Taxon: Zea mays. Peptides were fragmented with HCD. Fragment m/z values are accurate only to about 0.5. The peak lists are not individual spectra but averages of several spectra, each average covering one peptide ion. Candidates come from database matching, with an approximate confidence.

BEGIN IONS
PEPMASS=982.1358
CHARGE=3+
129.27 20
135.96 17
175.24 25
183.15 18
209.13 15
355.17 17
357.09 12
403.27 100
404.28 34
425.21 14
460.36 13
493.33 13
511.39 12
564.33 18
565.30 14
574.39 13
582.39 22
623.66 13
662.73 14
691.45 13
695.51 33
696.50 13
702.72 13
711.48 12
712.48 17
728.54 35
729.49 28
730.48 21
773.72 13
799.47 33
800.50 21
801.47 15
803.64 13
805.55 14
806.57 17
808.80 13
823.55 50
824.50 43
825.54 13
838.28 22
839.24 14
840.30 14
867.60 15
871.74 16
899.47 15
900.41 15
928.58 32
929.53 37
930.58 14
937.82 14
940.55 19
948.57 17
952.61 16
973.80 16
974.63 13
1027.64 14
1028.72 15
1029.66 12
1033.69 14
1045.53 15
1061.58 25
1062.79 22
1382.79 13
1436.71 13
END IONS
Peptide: AHNTSALQPIN[Deamidated]GPM[Oxidation]GGPQEVEAPLDPMR, 0.60 or AHNTSALQPINGPM[Oxidation]GGPQ[Deamidated]EVEAPLDPMR, 0.40
The doubt is over which residue is modified.
Peak identities, taking the likeliest candidate:
403.27  y3
823.55  b8
728.54  y6
404.28  y3 isotope
799.47  y7
695.51  b7
928.58  y8
1061.58  y20 2+
175.24  y1
582.39  b6
800.50  y7 isotope
564.33  b6-H2O
209.13  b2
1033.69  b10
805.55  b8-H2O
1027.64  y9
493.33  b5-H2O
773.72  b16-H2O 2+
696.50  b7 isotope
691.45  y12 2+
511.39  b5
711.48  y6-NH3